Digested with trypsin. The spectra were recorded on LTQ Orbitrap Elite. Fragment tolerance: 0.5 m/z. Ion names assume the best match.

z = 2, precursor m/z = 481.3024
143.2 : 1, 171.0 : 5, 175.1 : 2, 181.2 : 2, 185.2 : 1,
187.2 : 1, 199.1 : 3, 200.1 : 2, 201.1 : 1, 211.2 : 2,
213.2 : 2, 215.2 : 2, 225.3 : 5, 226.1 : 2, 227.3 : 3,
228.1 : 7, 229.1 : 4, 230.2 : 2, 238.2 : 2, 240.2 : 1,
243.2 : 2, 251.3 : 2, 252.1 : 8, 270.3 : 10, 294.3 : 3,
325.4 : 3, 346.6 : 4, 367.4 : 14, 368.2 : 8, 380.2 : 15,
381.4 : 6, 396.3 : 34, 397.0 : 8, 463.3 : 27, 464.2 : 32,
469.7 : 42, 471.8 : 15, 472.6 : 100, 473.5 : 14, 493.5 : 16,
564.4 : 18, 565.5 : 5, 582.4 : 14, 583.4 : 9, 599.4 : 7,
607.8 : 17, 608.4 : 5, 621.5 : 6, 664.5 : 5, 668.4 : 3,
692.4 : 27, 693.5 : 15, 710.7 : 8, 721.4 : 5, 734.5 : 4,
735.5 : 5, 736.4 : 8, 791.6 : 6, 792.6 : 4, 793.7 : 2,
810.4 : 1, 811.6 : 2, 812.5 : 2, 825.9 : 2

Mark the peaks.
y3 +QTK(+4.03) at 380.2, y4 +L at 493.5, y5 +A at 564.4, y7 +VQ at 791.6, y7 2+ at 396.3, b2 +GL at 171.0, b3 +V at 270.3, b6 +QAL at 582.4, b7 +Q at 710.7, y2 or b3-H2O at 252.1, y6 or b7-H2O at 692.4, prec-H2O 2+ at 472.6

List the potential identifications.
- GLVQALQTK(+4.03): confident